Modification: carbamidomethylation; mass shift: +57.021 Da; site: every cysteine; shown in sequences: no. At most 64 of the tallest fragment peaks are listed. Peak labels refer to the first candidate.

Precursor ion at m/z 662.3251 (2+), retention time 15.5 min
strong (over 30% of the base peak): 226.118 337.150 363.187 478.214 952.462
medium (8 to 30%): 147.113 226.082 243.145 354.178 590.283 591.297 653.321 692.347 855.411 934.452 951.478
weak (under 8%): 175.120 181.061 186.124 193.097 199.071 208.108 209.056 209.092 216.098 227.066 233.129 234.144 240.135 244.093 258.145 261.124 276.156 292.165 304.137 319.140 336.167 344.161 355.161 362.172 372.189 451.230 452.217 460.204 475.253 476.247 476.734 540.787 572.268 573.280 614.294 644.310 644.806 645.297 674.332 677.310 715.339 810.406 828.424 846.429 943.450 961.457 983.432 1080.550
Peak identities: 147.113: y1, 216.098: a2, 226.082: b2-H2O, 227.066: b2-NH3, 233.129: internal PY-CO, 243.145: internal NK, 244.093: b2, 258.145: y2-H2O, 261.124: internal PY, 276.156: y2, 344.161: internal PYT-H2O, 354.178: b3-H2O, 355.161: b3-NH3, 362.172: internal PYT, 363.187: y3, 372.189: b3, 451.230: b4-H2O, 452.217: b4-NH3, 460.204: y4-H2O, 475.253: internal PYTL, 476.734: y8^2+, 478.214: y4, 540.787: y9^2+, 573.280: y5-H2O, 590.283: internal PYTLN(+0.98), 591.297: y5, 614.294: b5-H2O, 653.321: precursor-H2O^2+, 674.332: y6-H2O, 677.310: internal PYTLN(+0.98)S, 692.347: y6, 715.339: b6-H2O, 828.424: b7-H2O, 846.429: b7, 855.411: y7, 934.452: y8-H2O, 943.450: b8-H2O, 952.462: y8, 961.457: b8, 1080.550: y9
Hits:
* ENKPYTLN(+0.98)SEK, almost certain
Modifications: deamidation on N8 | Elemental formula: C57H90N14O22 | Mass error: +0.2 ppm | Explained intensity: 69% | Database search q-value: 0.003 | Protein match: Secretogranin-2 (SCG2, P20616) | Position in protein: 130-140 | Taxon: Bos taurus | Order taken from the database: E1-N2

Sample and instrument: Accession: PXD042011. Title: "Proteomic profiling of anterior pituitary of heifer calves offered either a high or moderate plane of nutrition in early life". Sample origin: Bos taurus. Sample details: material: anterior pituitary; time: 21 weeks of age. Proteins were subjected to digestion with trypsin. Instrument: Q Exactive HF; fragmentation: HCD.